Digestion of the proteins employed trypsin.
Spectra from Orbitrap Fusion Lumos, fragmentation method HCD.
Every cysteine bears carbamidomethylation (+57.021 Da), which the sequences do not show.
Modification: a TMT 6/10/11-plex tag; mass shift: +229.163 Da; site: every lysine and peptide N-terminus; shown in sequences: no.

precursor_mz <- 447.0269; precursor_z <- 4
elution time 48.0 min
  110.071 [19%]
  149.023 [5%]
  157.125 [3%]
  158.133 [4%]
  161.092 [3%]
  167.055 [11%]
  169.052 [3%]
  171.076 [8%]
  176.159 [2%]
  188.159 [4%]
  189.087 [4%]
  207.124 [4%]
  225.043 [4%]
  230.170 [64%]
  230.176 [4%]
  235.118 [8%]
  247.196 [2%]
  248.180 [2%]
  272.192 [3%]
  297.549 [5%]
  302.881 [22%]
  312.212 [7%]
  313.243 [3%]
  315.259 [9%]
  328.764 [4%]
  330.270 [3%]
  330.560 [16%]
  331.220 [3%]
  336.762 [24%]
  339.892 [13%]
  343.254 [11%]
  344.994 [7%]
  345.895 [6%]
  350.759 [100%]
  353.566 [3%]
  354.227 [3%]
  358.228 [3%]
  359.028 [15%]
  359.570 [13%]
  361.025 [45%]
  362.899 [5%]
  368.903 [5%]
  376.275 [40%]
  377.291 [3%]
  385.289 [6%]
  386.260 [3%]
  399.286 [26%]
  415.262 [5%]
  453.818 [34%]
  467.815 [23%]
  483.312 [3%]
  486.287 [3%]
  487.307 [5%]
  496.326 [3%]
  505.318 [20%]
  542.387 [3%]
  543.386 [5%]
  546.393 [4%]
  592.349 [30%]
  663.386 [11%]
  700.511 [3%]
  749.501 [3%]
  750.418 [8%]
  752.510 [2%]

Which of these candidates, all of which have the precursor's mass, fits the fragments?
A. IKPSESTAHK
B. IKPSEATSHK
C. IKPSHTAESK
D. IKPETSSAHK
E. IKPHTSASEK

E: IKPHTSASEK. Ion types: b and y; matched: 5 for A, 5 for B, 7 for C, 5 for D and 12 for E.

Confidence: 0.99
Fragment matches:
mz,ion
110.071,Imm-H
161.092,int(TS-CO)
171.076,int(TS-H2O)
189.087,int(TS)
207.124,int(PH-CO)
230.170,whole tag
235.118,int(PH)
312.212,b4³⁺
315.259,a1
343.254,b1
345.895,b5³⁺
350.759,b2²⁺
376.275,y1
399.286,b3²⁺
467.815,b4²⁺
487.307,y2-H2O
505.318,y2
592.349,y3
663.386,y4
700.511,b2
750.418,y5